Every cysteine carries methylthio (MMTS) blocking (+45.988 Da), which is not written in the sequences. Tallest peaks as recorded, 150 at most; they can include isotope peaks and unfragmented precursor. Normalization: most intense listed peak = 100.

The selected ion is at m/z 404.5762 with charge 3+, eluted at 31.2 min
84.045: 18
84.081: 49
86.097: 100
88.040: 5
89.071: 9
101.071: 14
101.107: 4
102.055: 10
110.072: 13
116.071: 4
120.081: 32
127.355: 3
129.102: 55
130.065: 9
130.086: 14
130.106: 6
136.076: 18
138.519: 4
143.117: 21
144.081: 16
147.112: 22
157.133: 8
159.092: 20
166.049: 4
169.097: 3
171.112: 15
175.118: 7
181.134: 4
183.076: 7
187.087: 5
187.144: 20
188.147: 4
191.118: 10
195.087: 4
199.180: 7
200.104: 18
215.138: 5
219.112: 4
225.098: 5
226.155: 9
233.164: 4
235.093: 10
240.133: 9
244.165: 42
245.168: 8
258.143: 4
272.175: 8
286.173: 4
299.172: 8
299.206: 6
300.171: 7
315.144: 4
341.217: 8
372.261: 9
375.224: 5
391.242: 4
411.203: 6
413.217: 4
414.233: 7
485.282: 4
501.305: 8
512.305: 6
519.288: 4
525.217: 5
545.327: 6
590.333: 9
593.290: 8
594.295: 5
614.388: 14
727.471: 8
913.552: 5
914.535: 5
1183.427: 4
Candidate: VAQWLIEKPK (confidence 0.99)
Elemental formula: C58H94N14O14 | Monoisotopic mass: 1210.7074 Da | Matched intensity: 56% | Backbone bonds with an ion: 8 of 9 | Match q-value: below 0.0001 | From protein: Adenosine kinase (LOC103512539, A0A3Q0J4Z2) | Residues: 75-84 | Protein's organism: Diaphorina citri | Observed mass: 1210.707 Da
Peak labels: 84.045 Imm-E-18, 84.081 Imm-K-17, 86.097 Imm-L/I, 101.071 Imm-Q, 101.107 Imm-K, 102.055 Imm-E, 129.102 y1-18, 130.086 y1-17, 130.106 y1-18+i, 143.117 a2, 147.112 y1, 159.092 Imm-W, 171.112 b2, 226.155 y2-18, 244.165 y2, 245.168 y2+i, 299.172 b3, 372.261 y3, 501.305 y4, 512.305 y8-18(2+), 614.388 y5, 727.471 y6, 913.552 y7

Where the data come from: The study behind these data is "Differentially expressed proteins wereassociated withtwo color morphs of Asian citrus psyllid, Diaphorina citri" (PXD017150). The sample was sourced from Diaphorina citri. Protein cleavage by trypsin. The experiment used Q Exactive as its mass spectrometer.